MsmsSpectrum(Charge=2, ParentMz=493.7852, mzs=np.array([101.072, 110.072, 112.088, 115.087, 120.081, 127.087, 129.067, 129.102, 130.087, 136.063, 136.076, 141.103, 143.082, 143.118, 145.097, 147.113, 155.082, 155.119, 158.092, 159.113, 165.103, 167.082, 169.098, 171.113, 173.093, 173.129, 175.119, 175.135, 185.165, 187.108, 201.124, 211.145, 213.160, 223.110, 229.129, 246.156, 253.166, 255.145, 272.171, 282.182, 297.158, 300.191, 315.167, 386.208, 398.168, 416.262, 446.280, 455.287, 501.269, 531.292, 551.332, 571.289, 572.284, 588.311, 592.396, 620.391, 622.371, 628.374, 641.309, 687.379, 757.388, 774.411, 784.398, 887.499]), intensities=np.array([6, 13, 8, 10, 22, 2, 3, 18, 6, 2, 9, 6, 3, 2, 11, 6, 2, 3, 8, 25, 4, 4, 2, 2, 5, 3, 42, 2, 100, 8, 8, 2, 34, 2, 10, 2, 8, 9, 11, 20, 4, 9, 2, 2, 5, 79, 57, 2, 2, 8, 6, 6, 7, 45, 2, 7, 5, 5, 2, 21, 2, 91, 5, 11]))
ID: VLSVGDGIAR
How sure: 99%
Alternatives: none found
Modifications: none | Monoisotopic mass: 985.5556 Da | Precursor mass error: +0.2 ppm | Bonds covered: 8 of 9 | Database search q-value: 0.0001 | Protein: ATP synthase subunit alpha, mitochondrial (atp-1, P37211) | Measured neutral mass: 985.556 Da | Residues whose order the peaks leave open: G7-I8
Peak labels: a2 at 185.17, y8 at 774.41, y4 at 416.26, y6 at 588.31, y1 at 175.12, b2 at 213.16, int. SV-CO at 159.11, y7 at 687.38, b3-H2O at 282.18, y9 at 887.50, y2-NH3 at 229.13, b3 at 300.19, imm R-NH3 at 112.09, y1-NH3 at 158.09, int. SV at 187.11, int. LS at 201.12, y5 at 531.29, y6-NH3 at 571.29, int. LS-CO at 173.13, int. SV-H2O at 169.10, int. GI-CO at 143.12, y8-NH3 at 757.39, int. GI at 171.11, y2 at 246.16

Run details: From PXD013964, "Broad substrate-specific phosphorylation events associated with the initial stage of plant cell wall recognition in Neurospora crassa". The sample material stems from Neurospora crassa. Experimental condition: strain: FGSC 2489; genotype: wild type; medium: Vogel's salts, pre-grown on 2% sucrose; treatment: cellobiose; dose: 0.5%; time: 2 minute; extract: IMAC phosphopeptide enrichment. The sample was digested using trypsin. Source instrument: Q Exactive.